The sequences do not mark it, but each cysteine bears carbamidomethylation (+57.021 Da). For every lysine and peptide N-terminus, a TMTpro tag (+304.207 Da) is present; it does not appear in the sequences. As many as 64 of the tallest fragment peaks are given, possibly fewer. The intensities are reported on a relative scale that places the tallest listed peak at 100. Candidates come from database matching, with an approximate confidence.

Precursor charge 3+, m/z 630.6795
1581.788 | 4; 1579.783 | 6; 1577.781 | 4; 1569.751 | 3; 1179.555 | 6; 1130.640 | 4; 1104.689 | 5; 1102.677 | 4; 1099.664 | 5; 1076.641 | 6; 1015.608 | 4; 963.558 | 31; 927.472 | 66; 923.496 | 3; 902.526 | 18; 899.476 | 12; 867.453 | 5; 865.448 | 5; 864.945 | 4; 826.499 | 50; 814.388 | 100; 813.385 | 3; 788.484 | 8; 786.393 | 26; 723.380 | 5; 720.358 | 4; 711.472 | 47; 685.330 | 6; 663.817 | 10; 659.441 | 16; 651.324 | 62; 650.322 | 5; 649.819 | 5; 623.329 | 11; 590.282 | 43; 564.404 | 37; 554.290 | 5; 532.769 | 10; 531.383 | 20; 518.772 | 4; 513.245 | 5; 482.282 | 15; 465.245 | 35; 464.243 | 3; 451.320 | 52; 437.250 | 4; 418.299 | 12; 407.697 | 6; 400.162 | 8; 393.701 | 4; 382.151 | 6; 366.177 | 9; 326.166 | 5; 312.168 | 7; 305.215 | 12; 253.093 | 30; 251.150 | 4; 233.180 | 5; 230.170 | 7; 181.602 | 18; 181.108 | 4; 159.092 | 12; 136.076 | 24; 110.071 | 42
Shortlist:
1) CWYIHDFLK - high
Modifications: only the fixed ones; Elemental formula: C78[13C]14H134N16[15N]4O20S; Precursor error: +0.6 ppm; Explained intensity: 77%; Cleavages seen: 8 of 8; Precursor neutral mass: 1889.017 Da
Labelled peaks:
* 110.071 = imm. H
* 136.076 = imm. Y
* 159.092 = imm. W
* 251.150 = IH internal
* 253.093 = HD internal
* 305.215 = whole tag
* 366.177 = IHD internal
* 400.162 = HDF internal
* 437.250 = a1
* 451.320 = y1
* 465.245 = b1
* 482.282 = y5²⁺
* 513.245 = IHDF internal
* 532.769 = b5²⁺
* 564.404 = y2
* 590.282 = b6²⁺
* 623.329 = a2
* 651.324 = b2
* 663.817 = b7²⁺
* 711.472 = y3
* 720.358 = b8²⁺
* 786.393 = a3
* 814.388 = b3
* 826.499 = y4
* 899.476 = a4
* 927.472 = b4
* 963.558 = y5
* 1076.641 = y6
* 1179.555 = b6

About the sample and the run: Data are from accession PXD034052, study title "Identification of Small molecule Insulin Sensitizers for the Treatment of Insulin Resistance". The sample was obtained from Mus musculus. Sample conditions: multiplex: pooled TMTpro-16plex channels of mixed experimental conditions. Digestion protease: trypsin. Spectra were acquired by HCD fragmentation; the instrument was Orbitrap Eclipse.